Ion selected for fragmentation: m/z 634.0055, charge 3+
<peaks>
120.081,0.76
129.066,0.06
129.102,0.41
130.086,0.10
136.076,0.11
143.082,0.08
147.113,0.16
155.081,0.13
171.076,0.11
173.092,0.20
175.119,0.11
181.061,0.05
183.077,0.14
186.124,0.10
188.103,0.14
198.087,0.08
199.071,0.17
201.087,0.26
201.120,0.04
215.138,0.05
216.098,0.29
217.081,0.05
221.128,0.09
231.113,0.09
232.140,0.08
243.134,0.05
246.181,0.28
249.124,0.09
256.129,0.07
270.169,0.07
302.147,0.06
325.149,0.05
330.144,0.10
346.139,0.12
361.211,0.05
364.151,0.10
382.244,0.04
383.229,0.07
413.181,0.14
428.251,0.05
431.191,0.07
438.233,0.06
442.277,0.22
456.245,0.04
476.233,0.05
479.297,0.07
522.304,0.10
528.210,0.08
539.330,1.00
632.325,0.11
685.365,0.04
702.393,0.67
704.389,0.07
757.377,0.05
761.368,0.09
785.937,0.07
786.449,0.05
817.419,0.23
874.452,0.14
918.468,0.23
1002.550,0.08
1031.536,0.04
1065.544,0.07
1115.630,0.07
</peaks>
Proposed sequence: NTNPGTSLLKLEGVDDVK (near certain)
Modified residues: none
Source protein: Ribosomal protein L35Ae (AA0117_g3987, A0A177DIP2)
Order not fixed by the main ion series: N1-T2, P4-L8, G13-V14
Annotation: y1 = 147.113; y2 = 246.181; y3 = 361.211; y4 = 476.233; y6 = 632.325; y7 = 761.368; y8 = 874.452; y9 = 1002.550; y10 = 1115.630; y15 2+ = 785.937; b2 = 216.098; b3 = 330.144; y1-H2O = 129.102; y1-NH3 = 130.086; b2-H2O = 198.087; b2-NH3 = 199.071; a2 = 188.103; a3 = 302.147; internal PGT = 256.129; internal KLEG = 428.251; internal PGTSL = 456.245

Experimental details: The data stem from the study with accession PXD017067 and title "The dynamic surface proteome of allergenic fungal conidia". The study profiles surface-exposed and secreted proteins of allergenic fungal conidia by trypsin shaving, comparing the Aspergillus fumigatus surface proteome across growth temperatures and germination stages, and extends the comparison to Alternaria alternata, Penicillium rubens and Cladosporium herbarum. Conditions of this sample: organism: Alternaria alternata; material: resting conidia. Protein digestion was performed with trypsin. Instrument of acquisition: Q Exactive.